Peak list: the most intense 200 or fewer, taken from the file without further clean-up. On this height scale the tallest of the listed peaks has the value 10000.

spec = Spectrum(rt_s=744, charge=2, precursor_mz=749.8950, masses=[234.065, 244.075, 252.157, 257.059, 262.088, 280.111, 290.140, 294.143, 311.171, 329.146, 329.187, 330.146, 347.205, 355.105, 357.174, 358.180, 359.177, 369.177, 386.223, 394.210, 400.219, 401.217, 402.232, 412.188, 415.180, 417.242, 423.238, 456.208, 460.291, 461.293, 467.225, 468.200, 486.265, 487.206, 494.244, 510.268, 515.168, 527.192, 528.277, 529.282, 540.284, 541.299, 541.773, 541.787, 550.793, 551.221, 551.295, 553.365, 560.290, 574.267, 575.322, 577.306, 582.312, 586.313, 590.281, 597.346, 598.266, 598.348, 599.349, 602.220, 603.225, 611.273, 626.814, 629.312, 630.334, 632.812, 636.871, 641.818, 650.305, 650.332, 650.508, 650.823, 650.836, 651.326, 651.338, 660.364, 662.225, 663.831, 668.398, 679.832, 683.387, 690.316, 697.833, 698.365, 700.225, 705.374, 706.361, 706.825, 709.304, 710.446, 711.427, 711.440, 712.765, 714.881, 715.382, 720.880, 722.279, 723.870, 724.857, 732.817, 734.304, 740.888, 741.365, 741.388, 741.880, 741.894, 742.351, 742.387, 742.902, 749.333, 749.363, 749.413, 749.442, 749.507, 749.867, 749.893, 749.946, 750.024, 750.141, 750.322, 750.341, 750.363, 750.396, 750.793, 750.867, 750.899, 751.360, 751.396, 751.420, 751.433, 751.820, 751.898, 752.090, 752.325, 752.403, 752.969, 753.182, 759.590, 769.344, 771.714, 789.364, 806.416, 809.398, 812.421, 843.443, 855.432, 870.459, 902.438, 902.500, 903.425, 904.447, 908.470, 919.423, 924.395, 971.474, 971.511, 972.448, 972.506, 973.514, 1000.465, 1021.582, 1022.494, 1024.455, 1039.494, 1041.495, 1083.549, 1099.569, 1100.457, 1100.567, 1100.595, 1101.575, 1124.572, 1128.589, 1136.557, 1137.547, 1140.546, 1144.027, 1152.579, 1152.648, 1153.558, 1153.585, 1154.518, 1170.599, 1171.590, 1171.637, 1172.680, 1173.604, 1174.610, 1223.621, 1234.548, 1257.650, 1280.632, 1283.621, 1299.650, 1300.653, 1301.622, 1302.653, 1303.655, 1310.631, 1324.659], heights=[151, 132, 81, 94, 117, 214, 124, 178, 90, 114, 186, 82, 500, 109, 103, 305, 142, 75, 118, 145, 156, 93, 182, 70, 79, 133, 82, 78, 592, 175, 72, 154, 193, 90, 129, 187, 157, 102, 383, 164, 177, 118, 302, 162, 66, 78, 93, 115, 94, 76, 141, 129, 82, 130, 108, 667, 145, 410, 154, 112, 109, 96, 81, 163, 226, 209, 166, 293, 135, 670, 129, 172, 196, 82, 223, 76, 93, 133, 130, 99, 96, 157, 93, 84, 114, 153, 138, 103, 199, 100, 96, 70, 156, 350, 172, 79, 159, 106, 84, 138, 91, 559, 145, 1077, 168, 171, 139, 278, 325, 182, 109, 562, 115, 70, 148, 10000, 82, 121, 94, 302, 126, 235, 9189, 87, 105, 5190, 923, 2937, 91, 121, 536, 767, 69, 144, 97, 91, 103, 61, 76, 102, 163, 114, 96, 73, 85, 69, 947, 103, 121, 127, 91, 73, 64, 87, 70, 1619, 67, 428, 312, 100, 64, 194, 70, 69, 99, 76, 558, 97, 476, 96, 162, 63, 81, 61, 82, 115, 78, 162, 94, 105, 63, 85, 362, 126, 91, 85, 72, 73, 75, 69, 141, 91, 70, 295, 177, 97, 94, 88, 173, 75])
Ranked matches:
#1 AKEAQTC[Carbamidomethyl]LHLATR (prob. 0.99)
Chemical formula: C62H107N21O20S
Calculated monoisotopic mass: 1497.7722 Da
Mass error: +2.2 ppm
Intensity explained: 38%
Backbone bonds with an ion: 11 of 12
Precursor neutral mass: 1497.775 Da
Residues the ladder does not order: A1-K2
Ion assignments:
y(3) 347.21
y(4) 460.29
y(5) 597.35
y(6) 710.45
y(7) 870.46
y(8) 971.51
y(8)²⁺ 486.27
y(9) 1099.57
y(10) 1170.60
y(11) 1299.65
y(11)²⁺ 650.33
b(3) 329.19
b(4) 400.22
b(5) 528.28
b(7) 789.36
b(8) 902.44
b(9) 1039.49
b(10) 1152.58
b(11) 1223.62
b(12) 1324.66
y(9)-NH3²⁺ 541.77
y(10)-NH3 1153.56
y(11)-NH3²⁺ 641.82
y(12)-H2O²⁺ 705.37
b(3)-H2O 311.17
b(5)-H2O 510.27
b(9)-NH3 1022.49
p-H2O²⁺ 740.89
p-NH3²⁺ 741.39
p²⁺ 749.89
TC[Carbamidomethyl]-H2O internal 244.08
TC[Carbamidomethyl] internal 262.09
EAQ internal 329.15
HLAT internal 423.24
y(4) isotope 461.29
b(5) isotope 529.28
y(5) isotope 598.35
y(5) 2nd isotope 599.35
y(11)²⁺ isotope 650.84
y(11)²⁺ 2nd isotope 651.34
p-NH3²⁺ isotope 741.89
y(9) isotope 1100.57
y(9) 2nd isotope 1101.58
b(10) isotope 1153.59
y(11) isotope 1300.65

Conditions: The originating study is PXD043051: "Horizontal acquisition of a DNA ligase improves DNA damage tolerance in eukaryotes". Source organism: Adineta vaga. The enzyme used for digestion was trypsin. Source instrument: timsTOF Pro.